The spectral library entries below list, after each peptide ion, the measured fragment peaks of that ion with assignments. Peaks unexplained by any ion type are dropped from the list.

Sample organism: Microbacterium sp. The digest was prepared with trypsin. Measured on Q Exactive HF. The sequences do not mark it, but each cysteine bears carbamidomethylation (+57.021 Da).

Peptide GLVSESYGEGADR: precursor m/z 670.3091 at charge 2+
143.118: 4314 <a2>, 171.113: 3994 <b2>, 175.119: 1210 <y1>, 270.182: 1079 <b3>, 604.267: 3049 <y6>, 767.328: 3743 <y7>, 854.359: 5337 <y8>, 983.406: 2812 <y9>
1070.433: 10000 <y10>, 1169.520: 947 <y11>
Reliability: almost certain